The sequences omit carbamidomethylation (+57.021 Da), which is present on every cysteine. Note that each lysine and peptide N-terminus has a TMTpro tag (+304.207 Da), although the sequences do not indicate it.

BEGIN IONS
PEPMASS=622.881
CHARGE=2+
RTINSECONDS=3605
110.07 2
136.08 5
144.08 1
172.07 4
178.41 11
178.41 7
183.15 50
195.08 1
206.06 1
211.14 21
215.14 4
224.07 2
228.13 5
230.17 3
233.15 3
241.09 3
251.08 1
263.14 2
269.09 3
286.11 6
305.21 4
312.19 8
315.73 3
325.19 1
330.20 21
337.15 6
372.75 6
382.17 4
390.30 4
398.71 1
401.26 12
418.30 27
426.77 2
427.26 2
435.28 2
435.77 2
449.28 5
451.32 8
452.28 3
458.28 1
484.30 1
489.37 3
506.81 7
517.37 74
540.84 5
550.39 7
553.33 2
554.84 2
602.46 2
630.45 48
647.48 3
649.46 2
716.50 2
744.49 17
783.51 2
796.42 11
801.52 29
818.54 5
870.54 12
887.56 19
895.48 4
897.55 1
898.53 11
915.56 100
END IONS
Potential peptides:
  LVINGNPIT (prob. 99%)
Chemical formula: C50[13C]7H98N12[15N]2O16
Monoisotopic mass: 1243.7461 Da
Cleavages seen: 7 of 8
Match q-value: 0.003
From protein: Glyceraldehyde-3-phosphate dehydrogenase (GAPDH, P04406)
Protein's organism: Homo sapiens
Neutral mass: 1243.747 Da
Marked peaks: y2 233.15; y3 330.20; b1 418.30; b2 517.37; b3 630.45; b4 744.49; b5 801.52; b6 915.56; y2-H2O 215.14; y3-H2O 312.19; b5-H2O 783.51; b6-H2O 897.55; b6-NH3 898.53; a1 390.30; a2 489.37; a3 602.46; a4 716.50; a6 887.56; internal NG-CO 144.08; internal NG 172.07; internal PI-CO 183.15; internal PI 211.14; internal IN 228.13; internal NGN 286.11; internal NPI 325.19; intact tag 305.21

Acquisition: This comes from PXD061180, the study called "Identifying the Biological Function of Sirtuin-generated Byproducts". Sample species: Homo sapiens. The sample: strain: HCT116; material: cell lysate; extract: soluble fraction after 48-58 °C heat gradient; multiplexed treatments: water control, O-acetyl-ADP-ribose, ADP-ribose, nicotinamide, NAD, AMP (1 mM each). Proteolytic enzyme: trypsin. The fragmentation method was HCD, and the measurements were made on Orbitrap Fusion Lumos.